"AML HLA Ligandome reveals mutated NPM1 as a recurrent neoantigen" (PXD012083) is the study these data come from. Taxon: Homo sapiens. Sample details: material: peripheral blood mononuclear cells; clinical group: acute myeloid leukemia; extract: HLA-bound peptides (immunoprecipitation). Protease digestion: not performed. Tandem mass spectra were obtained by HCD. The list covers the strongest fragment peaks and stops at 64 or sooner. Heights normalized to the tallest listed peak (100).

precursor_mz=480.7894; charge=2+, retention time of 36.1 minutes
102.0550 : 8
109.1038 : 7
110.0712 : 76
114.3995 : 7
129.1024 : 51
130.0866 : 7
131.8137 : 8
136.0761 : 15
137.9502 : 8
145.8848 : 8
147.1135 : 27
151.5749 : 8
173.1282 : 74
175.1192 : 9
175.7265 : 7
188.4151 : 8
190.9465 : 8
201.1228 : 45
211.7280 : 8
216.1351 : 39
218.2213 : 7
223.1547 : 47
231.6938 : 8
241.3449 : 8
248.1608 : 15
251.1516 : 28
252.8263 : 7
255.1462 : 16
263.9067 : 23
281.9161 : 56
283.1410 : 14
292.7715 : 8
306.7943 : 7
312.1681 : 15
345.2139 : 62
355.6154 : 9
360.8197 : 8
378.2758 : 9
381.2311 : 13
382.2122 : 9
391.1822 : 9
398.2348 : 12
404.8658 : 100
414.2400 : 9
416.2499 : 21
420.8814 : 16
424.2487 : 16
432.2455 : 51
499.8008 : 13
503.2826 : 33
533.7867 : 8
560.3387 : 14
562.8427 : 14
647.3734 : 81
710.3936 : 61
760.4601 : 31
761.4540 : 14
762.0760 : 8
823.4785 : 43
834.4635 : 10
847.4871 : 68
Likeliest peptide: ISLSKSPTK 99%
Elemental formula: C42H77N11O14 | Monoisotopic mass: 959.5651 Da | Mass error: -0.9 ppm | Intensity explained: 40% | Backbone bonds with an ion: 8 of 8 | Organism: Homo sapiens | Stretches of unproven order: none
Peak identities:
102.0550 : 8 (n/a)
109.1038 : 7 (n/a)
110.0712 : 76 (n/a)
114.3995 : 7 (n/a)
129.1024 : 51 (y1-H2O)
130.0866 : 7 (y1-NH3)
131.8137 : 8 (n/a)
136.0761 : 15 (n/a)
137.9502 : 8 (n/a)
145.8848 : 8 (n/a)
147.1135 : 27 (y1)
151.5749 : 8 (n/a)
173.1282 : 74 (a2)
175.1192 : 9 (n/a)
175.7265 : 7 (n/a)
188.4151 : 8 (n/a)
190.9465 : 8 (n/a)
201.1228 : 45 (b2)
211.7280 : 8 (n/a)
216.1351 : 39 (n/a)
218.2213 : 7 (n/a)
223.1547 : 47 (n/a)
231.6938 : 8 (n/a)
241.3449 : 8 (n/a)
248.1608 : 15 (y2)
251.1516 : 28 (n/a)
252.8263 : 7 (n/a)
255.1462 : 16 (n/a)
263.9067 : 23 (n/a)
281.9161 : 56 (n/a)
283.1410 : 14 (n/a)
292.7715 : 8 (n/a)
306.7943 : 7 (n/a)
312.1681 : 15 (n/a)
345.2139 : 62 (y3)
355.6154 : 9 (n/a)
360.8197 : 8 (n/a)
378.2758 : 9 (n/a)
381.2311 : 13 (n/a)
382.2122 : 9 (n/a)
391.1822 : 9 (n/a)
398.2348 : 12 (n/a)
404.8658 : 100 (n/a)
414.2400 : 9 (y4-H2O)
416.2499 : 21 (int SLSK)
420.8814 : 16 (n/a)
424.2487 : 16 (y8 2+)
432.2455 : 51 (y4)
499.8008 : 13 (n/a)
503.2826 : 33 (n/a)
533.7867 : 8 (n/a)
560.3387 : 14 (y5)
562.8427 : 14 (n/a)
647.3734 : 81 (y6)
710.3936 : 61 (n/a)
760.4601 : 31 (y7)
761.4540 : 14 (n/a)
762.0760 : 8 (n/a)
823.4785 : 43 (n/a)
834.4635 : 10 (n/a)
847.4871 : 68 (y8)